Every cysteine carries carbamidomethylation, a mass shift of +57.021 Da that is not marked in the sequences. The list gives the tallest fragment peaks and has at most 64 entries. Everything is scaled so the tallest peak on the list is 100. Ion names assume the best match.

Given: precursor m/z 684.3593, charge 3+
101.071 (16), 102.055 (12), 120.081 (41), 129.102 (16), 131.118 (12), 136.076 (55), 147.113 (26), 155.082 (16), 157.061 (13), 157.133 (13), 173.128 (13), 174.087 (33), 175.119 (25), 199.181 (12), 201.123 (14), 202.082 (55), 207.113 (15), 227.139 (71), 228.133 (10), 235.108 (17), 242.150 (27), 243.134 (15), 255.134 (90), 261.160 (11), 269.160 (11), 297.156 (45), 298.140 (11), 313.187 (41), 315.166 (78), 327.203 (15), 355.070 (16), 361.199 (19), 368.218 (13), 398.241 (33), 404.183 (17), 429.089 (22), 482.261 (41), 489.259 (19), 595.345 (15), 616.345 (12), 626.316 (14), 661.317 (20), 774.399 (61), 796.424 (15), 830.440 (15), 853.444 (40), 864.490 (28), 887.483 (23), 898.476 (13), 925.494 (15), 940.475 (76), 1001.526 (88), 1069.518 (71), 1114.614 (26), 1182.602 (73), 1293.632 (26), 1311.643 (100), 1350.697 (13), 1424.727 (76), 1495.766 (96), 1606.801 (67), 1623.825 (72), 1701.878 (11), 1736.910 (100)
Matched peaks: y15 (1736.910) | y11 (1311.643) | y13 (1495.766) | b3 (315.166) | y12 (1424.727) | y8 (940.475) | y10 (1182.602) | y14 (1623.825) | y9 (1069.518) | y14-NH3 (1606.801) | b2 (202.082) | b3-H2O (297.156) | internal-LQA (313.187) | y7 (853.444) | a2 (174.087) | internal-LQ (242.150) | y11-H2O (1293.632) | y1 (175.119) | y2 (361.199) | y3 (489.259) | imm. Q (101.071) | y6 (796.424) | y16^2+ (925.494) | internal-IE (243.134) | y4 (626.316) | internal-SI (201.123) | internal-SI-CO (173.128) | imm. E (102.055) | b3-NH3 (298.140) | internal-GIG (228.133)
Peptide: NSILQAIELESGIGHQWR - 0.99
Modifications: none; Precursor error: -1.7 ppm; Share of listed intensity explained: 59%

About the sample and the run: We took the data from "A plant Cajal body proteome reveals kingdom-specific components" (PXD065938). The sample was prepared from Nicotiana benthamiana. Conditions of this sample: material: leaf nuclear fractions and isolated Cajal bodies; extract: fluorescence-activated sorted nuclei and particles, crosslink reversed; method: label-free, Orbitrap Exploris 480, top20 HCD; pooled peak list. Digestion protease: trypsin. The peak lists were processed by MaxQuant, which moves fragments of known charge to their 1+ m/z.